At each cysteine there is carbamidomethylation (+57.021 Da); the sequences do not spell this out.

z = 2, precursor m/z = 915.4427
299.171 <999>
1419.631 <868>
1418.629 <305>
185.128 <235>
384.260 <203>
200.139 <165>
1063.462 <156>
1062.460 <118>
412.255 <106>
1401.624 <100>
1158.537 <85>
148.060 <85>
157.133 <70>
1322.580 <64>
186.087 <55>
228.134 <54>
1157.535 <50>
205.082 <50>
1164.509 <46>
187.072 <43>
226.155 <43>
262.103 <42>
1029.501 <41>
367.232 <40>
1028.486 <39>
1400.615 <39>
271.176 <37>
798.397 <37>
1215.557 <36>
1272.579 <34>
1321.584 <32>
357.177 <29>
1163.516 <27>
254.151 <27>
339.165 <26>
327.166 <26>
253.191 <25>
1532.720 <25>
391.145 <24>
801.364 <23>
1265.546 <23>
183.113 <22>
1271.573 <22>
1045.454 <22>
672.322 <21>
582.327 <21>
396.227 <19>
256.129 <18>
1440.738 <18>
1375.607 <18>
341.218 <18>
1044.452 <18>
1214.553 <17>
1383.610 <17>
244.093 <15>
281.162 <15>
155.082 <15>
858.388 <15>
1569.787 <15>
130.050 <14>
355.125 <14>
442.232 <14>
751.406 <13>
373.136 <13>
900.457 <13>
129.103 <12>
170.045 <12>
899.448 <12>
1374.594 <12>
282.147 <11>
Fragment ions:
y(1) +E: 148.060
y(2) +G: 205.082
y(3) +G: 262.103
y(4) +E: 391.145
y(10): 1062.460
y(13) +GTT: 1321.584
y(14) +P: 1418.629
b(2) +LA: 185.128
b(3) +N: 299.171
b(4) +L: 412.255
y(1)-H2O: 130.050
y(2)-H2O: 187.072
y(3)-H2O: 244.093
y(4)-H2O: 373.136
y(10)-H2O: 1044.452
y(14)-H2O: 1400.615
b(3)-H2O: 281.162
b(3)-NH3: 282.147
a(2): 157.133
a(3): 271.176
a(4): 384.260
internal PG: 155.082
internal AN: 186.087
internal NL-CO: 200.139
internal PK: 226.155
internal NL: 228.134
internal PGT: 256.129
internal PGTT: 357.177
internal ANLP: 396.227
internal PKTD: 442.232
internal PGTTPK: 582.327
internal PKTDTE: 672.322
y(10)-H2O 13C: 1045.454
y(10) 13C: 1063.462
Match: LANLPGTTPKTDTEEGGE
Reliability: 99%
PTMs: none; Chemical formula: C76H124N20O32; Precursor mass error: +1.0 ppm; Bonds covered: 9 of 17; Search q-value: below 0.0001; Precursor neutral mass: 1828.871 Da; Order taken from the database: L1-A2, G6-T8, P9-E14

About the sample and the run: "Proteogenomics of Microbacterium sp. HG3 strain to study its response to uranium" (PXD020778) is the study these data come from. The sample analysed here came from Microbacterium sp. Cleaved with trypsin. MS used: Q Exactive HF.